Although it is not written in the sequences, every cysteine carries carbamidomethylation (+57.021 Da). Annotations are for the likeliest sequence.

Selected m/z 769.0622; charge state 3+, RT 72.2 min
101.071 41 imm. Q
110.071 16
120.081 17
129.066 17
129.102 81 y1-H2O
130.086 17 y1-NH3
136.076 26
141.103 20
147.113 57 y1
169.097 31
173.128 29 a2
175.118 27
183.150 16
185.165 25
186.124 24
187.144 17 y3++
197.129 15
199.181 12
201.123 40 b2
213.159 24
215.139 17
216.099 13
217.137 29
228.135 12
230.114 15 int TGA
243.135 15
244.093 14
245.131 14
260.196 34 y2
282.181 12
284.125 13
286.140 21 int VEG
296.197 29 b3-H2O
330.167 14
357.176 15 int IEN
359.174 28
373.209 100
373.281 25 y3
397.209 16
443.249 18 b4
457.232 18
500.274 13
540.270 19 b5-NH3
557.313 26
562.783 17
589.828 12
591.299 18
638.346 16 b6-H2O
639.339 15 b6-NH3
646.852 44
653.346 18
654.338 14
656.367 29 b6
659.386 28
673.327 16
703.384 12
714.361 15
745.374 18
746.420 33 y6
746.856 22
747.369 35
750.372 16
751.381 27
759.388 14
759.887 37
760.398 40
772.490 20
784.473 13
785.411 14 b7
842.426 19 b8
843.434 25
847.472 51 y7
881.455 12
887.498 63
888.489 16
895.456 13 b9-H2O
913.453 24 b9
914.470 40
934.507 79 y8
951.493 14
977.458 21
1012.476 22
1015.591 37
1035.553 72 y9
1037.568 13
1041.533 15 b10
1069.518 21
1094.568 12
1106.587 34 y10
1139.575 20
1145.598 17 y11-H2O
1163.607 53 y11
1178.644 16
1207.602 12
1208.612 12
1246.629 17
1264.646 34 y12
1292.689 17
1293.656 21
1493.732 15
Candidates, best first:
1. VTIENVEGAQTGATSTCNVILK (prob. 0.99)
Mods: only the fixed ones
Formula: C96H165N27O36S
Theoretical neutral mass: 2304.1631 Da
Share of listed intensity explained: 40%
Backbone bonds with an ion: 16 of 21
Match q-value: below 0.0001
Observed mass: 2304.165 Da

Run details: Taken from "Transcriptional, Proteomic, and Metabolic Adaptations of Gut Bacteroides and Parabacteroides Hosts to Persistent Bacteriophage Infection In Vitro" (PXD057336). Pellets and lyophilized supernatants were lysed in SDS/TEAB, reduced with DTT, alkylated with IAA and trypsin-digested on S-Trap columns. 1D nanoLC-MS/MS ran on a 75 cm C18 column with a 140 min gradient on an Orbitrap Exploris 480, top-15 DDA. The protein sample was treated with trypsin for digestion. MS instrument: Orbitrap Exploris 480 | fragmentation: HCD.